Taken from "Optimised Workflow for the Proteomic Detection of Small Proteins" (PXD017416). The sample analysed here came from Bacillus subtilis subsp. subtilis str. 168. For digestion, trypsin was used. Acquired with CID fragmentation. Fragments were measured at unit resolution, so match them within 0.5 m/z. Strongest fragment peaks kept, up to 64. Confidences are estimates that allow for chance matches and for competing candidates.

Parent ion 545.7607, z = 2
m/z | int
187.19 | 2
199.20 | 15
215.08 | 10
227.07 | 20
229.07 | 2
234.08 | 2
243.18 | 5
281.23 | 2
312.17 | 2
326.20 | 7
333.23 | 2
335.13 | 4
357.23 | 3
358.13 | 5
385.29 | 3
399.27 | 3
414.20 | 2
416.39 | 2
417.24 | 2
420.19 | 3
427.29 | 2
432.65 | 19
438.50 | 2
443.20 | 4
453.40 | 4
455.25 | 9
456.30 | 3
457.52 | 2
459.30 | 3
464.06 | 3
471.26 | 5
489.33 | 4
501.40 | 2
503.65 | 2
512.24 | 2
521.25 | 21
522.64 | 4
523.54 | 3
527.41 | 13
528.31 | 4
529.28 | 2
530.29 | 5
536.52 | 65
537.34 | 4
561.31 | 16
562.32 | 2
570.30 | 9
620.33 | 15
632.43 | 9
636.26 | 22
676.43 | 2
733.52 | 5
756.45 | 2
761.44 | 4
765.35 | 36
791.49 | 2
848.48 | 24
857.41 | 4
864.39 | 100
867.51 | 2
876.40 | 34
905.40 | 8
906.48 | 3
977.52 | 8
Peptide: LIVEDGEC[Carbamidomethyl]R (prob. 90%)
Modifications: carbamidomethylation on C8 | Elemental formula: C44H75N13O17S | Protein: tRNA uridine 5-carboxymethylaminomethyl modification enzyme MnmG (mnmG, P25812) | Location: 129-137 | Neutral mass: 1089.507 Da | Residues whose order the peaks leave open: C8-R9
Ion assignments:
ion	m/z
y7	864.39
precursor-18^2	536.52
y6	765.35
y5	636.26
y4	521.25
b2	227.07
y7^2	432.65
a2	199.20
b5	570.30
b4	455.25
y8	977.52
b3	326.20
y2	335.13
y8^2	489.33
b4 iso1	456.30
y3	464.06
b7	756.45
a4	427.29